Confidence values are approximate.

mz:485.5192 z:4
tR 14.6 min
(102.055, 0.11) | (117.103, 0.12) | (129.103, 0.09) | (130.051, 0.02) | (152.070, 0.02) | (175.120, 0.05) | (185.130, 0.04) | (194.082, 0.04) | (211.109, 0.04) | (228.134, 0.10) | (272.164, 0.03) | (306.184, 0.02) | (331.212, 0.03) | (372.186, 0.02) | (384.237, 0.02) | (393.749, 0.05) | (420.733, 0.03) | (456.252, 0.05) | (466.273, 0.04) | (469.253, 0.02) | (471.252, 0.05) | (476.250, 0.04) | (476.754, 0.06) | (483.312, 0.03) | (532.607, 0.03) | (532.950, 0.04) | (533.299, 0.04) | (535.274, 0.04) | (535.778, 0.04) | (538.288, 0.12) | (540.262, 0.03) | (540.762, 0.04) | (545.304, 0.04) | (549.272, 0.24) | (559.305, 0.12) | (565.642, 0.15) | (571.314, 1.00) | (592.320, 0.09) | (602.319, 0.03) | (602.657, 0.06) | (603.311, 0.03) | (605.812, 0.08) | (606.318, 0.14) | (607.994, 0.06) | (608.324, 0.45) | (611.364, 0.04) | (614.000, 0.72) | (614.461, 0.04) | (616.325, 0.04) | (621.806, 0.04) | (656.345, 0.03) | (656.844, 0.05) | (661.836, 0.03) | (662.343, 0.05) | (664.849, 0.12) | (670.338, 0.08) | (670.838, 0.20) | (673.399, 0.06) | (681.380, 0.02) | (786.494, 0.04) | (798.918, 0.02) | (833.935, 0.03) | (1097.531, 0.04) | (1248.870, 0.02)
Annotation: y1 +R at 175.120, y3 +VG at 331.212, y5 +TT at 533.299, y6 +E at 662.343, y8++ +RL at 466.273, y10++ +GE at 559.305, y11++ +N at 616.325, y12++ +P at 664.849, y14+++ +RQ at 538.288, y15+++ +V at 571.314, y16+++ +Q at 614.000, b2 +VQ at 228.134, b4 +VR at 483.312, b5 +Q at 611.364, b5++ at 306.184, y12-NH3++ at 656.345, b2-NH3 at 211.109, internal QVR at 384.237, immonium E at 102.055
Top hit: VQVRQPNGERLETTVGR (99%)
Mods: none
Molecular formula: C80H139N29O27
Mass error: +4.2 ppm
Explained intensity: 48%
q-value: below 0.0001
From protein: DNA-directed RNA polymerase subunit beta' (rpoC, A0A1M6LZ86)
Protein positions: 537-553
Measured neutral mass: 1938.048 Da
Order taken from the database: G8-E9, R10-L11, V15-G16

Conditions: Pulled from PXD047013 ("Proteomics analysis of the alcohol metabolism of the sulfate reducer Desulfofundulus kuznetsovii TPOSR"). Material from Desulfofundulus sp. TPOSR was analysed. Experimental condition: strain: TPOSR (DSM 110707); genome: GCF_011393055.1; material: cells; treatment: lactate (20 mM) as electron donor; time: mid-exponential phase. Protein digestion was performed with trypsin. Tandem mass spectra were obtained on Orbitrap Exploris 480 by means of HCD fragmentation.